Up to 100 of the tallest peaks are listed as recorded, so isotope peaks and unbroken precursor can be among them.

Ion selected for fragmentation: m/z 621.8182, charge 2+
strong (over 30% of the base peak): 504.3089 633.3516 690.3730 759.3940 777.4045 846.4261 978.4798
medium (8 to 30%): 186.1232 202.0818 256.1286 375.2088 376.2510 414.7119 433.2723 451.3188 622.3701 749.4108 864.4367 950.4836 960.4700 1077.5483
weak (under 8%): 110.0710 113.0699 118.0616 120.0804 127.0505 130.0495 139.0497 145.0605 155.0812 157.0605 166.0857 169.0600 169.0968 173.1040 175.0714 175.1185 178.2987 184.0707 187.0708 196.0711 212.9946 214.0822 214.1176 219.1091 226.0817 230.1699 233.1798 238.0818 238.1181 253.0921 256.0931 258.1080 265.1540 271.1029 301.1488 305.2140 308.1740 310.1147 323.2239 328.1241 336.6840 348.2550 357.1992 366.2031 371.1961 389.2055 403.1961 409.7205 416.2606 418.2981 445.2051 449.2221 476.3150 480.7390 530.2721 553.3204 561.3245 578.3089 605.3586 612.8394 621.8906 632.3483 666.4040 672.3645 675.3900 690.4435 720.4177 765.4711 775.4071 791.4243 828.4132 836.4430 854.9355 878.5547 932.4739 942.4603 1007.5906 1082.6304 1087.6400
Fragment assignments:
120.0804 imm. F
127.0505 GS-18 internal
145.0605 GS internal
157.0605 SS-18 internal
166.0857 y1
169.0600 EG-18 internal
175.0714 SS internal
184.0707 SN-18 internal
186.1232 NV-28 internal
187.0708 EG internal
202.0818 SN internal
214.1176 NV internal
258.1080 GAE internal
265.1540 y2
301.1488 SNV internal
305.2140 whole tag
348.2550 a1
376.2510 b1
433.2723 b2
476.3150 a3
504.3089 b3
605.3586 a4
633.3516 b4
672.3645 b5-18
690.3730 b5
749.4108 a6
759.3940 b6-18
777.4045 b6
836.4430 a7
846.4261 b7-18
864.4367 b7
950.4836 a8
960.4700 b8-18
978.4798 b8
1077.5483 b9
Leading candidate: [+304.2071]-AGAEGSSNVF
Reliability: 99%
PTMs: a TMTpro tag on the N-terminus
Error: +0.5 ppm
Bonds covered: 9 of 9
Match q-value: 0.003
Protein match: Myosin regulatory light chain 11 (Myl11, P97457)
Observed mass: 1241.622 Da
Stretches of unproven order: none

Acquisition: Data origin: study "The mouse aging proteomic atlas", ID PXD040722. The sample was prepared from Mus musculus. Sample details: strain: C57BL/6J; genotype: wild type; mixed in run: ages 6, 15, 24 and 30 months. Digestion enzyme: trypsin. Acquisition instrument: Orbitrap Fusion Lumos.